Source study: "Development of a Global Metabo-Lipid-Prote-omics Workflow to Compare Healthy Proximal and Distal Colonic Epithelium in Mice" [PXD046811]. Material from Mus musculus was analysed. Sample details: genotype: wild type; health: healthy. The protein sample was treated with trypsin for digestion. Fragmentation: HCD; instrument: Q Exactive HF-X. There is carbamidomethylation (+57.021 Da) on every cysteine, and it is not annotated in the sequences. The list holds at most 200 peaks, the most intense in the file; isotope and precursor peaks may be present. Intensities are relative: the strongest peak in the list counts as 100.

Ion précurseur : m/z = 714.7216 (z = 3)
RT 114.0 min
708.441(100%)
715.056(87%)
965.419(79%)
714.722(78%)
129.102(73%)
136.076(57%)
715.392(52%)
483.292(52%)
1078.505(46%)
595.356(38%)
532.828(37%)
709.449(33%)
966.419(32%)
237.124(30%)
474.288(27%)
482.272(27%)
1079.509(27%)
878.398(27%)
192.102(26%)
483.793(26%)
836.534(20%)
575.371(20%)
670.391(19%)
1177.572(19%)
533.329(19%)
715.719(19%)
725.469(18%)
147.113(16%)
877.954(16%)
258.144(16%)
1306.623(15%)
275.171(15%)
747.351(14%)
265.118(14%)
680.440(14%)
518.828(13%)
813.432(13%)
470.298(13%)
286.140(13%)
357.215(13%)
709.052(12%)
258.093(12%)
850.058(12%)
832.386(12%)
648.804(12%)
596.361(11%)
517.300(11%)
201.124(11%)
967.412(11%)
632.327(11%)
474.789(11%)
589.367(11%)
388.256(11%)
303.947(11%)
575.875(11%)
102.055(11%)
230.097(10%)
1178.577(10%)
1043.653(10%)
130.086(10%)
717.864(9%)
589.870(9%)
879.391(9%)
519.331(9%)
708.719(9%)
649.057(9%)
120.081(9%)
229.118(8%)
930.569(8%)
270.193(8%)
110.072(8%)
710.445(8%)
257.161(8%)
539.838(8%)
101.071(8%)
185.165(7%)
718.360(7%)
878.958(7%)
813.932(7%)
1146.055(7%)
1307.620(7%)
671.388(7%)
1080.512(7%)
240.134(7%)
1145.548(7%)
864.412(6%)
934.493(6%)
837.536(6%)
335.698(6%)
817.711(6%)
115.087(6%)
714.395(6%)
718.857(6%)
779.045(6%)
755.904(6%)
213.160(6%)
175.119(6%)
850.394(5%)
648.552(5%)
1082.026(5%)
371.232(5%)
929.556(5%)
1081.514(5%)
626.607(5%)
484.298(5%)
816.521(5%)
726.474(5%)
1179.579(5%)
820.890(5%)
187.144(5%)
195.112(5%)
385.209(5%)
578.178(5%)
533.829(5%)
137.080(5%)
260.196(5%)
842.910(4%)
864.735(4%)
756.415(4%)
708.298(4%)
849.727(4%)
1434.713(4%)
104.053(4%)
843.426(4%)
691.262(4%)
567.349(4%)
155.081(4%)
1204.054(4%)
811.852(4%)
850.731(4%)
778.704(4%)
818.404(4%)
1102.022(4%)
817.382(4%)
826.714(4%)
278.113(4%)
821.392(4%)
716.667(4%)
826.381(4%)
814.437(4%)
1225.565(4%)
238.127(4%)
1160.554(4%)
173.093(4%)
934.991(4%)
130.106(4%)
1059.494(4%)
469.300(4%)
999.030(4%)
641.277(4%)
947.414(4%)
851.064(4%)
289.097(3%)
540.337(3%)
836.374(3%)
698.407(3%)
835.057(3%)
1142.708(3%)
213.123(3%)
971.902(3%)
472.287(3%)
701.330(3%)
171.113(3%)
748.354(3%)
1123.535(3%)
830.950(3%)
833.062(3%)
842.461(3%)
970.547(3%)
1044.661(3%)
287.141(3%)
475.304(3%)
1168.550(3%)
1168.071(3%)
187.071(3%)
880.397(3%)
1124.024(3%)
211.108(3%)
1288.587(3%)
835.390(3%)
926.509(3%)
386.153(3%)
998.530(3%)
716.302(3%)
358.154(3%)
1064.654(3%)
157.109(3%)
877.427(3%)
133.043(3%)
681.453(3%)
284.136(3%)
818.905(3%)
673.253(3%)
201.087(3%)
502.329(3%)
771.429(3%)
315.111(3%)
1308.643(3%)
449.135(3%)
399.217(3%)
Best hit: RLPDLIKEVLSMDDEIQK - 0.99
Modified residues: none | Monoisotopic mass: 2141.1402 Da | Explained intensity: 64% | Backbone bonds with an ion: 15 of 17 | Protein match: Glutamine--fructose-6-phosphate aminotransferase [isomerizing] 1 (Gfpt1, P47856) | Organism: Mus musculus | Neutral mass: 2141.143 Da
Ions assigned: y1 = 147.113; y2 = 275.171; y3 = 388.256; y4 = 517.300; y5 = 632.327; y6 = 747.351; y7 = 878.398; y8 = 965.419; y9 = 1078.505; y10 = 1177.572; y11 = 1306.623; y12 = 1434.713; y12++ = 717.864; y14++ = 830.950; b2 = 270.193; b4 = 482.272; b5 = 595.356; b6 = 708.441; b7 = 836.534; b8++ = 483.292; b9 = 1064.654; b9++ = 532.828; b10++ = 589.367; b12++ = 698.407; b14++ = 813.432; b15++ = 877.954; b16++ = 934.493; b17++ = 998.530; y1-H2O = 129.102; y1-NH3 = 130.086; y2-H2O = 257.161; y2-NH3 = 258.144; y3-NH3 = 371.232; y8-H2O = 947.414; y10-NH3 = 1160.554; b3-H2O++ = 175.119; b8-H2O++ = 474.288; a6 = 680.440; prec-H2O+++ = 708.719; prec-NH3+++ = 709.052; prec+++ = 714.722; VL-CO internal = 185.165; LS internal = 201.124; VL internal = 213.160; DL internal = 229.118; KEV internal = 357.215; SMDD internal = 449.135; DLIK internal = 470.298; PDLIK internal = 567.349; imm(Q) = 101.071; imm(E) = 102.055; imm(M) = 104.053; y1-H2O M+1 = 130.106; b8-H2O++ M+1 = 474.789; b8++ M+1 = 483.793; b8++ M+2 = 484.298; b9++ M+1 = 533.329; b9++ M+2 = 533.829; b10++ M+1 = 589.870; b5 M+1 = 596.361; b6 M+1 = 709.449; prec+++ M+1 = 715.056; prec+++ M+2 = 715.392; y12++ M+1 = 718.360; y12++ M+2 = 718.857; y6 M+1 = 748.354; b14++ M+1 = 813.932; b14++ M+2 = 814.437; b7 M+1 = 837.536; b16++ M+1 = 934.991; y8 M+1 = 966.419; b17++ M+1 = 999.030; y9 M+1 = 1079.509; y9 M+2 = 1080.512; y9 M+3 = 1081.514; y10 M+1 = 1178.577; y10 M+2 = 1179.579; y11 M+1 = 1307.620